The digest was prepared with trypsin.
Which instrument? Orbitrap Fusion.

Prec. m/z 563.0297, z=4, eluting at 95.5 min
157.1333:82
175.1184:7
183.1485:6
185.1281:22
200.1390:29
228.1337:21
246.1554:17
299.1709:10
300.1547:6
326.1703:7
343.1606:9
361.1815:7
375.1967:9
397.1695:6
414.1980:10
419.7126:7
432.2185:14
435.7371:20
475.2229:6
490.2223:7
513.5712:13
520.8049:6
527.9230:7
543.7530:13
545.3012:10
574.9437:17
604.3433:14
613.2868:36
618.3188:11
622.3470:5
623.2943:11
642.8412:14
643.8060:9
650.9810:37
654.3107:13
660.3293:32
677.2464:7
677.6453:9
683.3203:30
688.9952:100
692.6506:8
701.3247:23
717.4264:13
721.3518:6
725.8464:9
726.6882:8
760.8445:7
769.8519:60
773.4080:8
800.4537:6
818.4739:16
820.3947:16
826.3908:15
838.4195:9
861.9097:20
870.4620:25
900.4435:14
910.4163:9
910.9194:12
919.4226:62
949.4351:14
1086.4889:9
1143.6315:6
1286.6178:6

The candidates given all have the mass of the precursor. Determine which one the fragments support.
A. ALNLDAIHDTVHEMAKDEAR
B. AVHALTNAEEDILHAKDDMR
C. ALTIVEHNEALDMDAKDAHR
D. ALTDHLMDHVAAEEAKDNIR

(A)
Tally of matched b and y ions: 25 for A, 2 for B, 4 for C and 5 for D.

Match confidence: 0.99
Fragment assignments: y18+++ = 688.9952, a2 = 157.1333, y16++ = 919.4226, y13++ = 769.8519, y17+++ = 650.9810, y16+++ = 613.2868, internal AK = 200.1390, y12++ = 701.3247, b2 = 185.1281, internal LN = 228.1337, y15++ = 861.9097, y2 = 246.1554, y15+++ = 574.9437, y7 = 820.3947, y14++ = 826.3908, y8 = 949.4351, y13+++ = 513.5712, y9++ = 543.7530, y16-NH3++ = 910.9194, y5 = 618.3188, b3 = 299.1709, internal NLDA = 414.1980, internal NLD = 343.1606, y11++ = 643.8060, y9 = 1086.4889, y3 = 375.1967, y16-H2O++ = 910.4163, y19+++ = 726.6882, y1 = 175.1184, y13-H2O++ = 760.8445, y4 = 490.2223, y8++ = 475.2229, y11 = 1286.6178, internal LDA = 300.1547
Another precursor seems to contribute: KYQAIITPIDIAGER [z=3] - y3 = 361.1815, y4 = 432.2185, y5 = 545.3012, b5 = 604.3433, y6 = 660.3293, b6 = 717.4264, y7 = 773.4080, b7 = 818.4739, y8 = 870.4620, b10 = 1143.6315